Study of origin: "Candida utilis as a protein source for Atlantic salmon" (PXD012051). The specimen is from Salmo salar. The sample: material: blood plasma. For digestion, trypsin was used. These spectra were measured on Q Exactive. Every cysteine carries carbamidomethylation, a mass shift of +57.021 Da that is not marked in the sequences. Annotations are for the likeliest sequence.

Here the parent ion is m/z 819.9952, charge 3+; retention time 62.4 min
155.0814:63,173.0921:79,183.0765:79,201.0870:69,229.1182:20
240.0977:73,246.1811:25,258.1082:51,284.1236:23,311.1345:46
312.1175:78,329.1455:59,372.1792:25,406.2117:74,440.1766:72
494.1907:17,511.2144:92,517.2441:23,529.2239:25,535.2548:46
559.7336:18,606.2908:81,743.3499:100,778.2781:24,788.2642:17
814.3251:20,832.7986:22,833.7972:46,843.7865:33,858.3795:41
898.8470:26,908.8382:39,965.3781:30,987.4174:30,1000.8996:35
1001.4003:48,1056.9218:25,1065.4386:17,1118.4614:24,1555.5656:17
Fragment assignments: [(246.1811, "y2 +VK"), (406.2117, "y3 +C"), (535.2548, "y4 +E"), (606.2908, "y5 +A"), (743.3499, "y6 +H"), (372.1792, "y6++"), (858.3795, "y7 +D"), (987.4174, "y8 +E"), (1118.4614, "y9 +M"), (559.7336, "y9++"), (788.2642, "y12++ +CCD(na)"), (908.8382, "y14++ +LQ"), (965.3781, "y15++ +L"), (1000.8996, "y16++ +A"), (201.0870, "b2 +EA"), (529.2239, "b5 +EQA"), (517.2441, "y4-H2O"), (843.7865, "y13-NH3++"), (183.0765, "b2-H2O"), (312.1175, "b3-H2O"), (440.1766, "b4-H2O"), (511.2144, "b5-H2O"), (173.0921, "a2"), (814.3251, "precursor-NH3+++"), (240.0977, "EQ-H2O internal"), (258.1082, "EQ internal"), (311.1345, "AEQ-H2O internal"), (329.1455, "AEQ internal"), (1001.4003, "y16++ iso1")]
Putative peptide: EAEQALLQCCDMEDHAECVK with a sodium ion in place of a proton (+21.982 Da); the site is not settled, 0.90
Precursor neutral mass: 2456.964 Da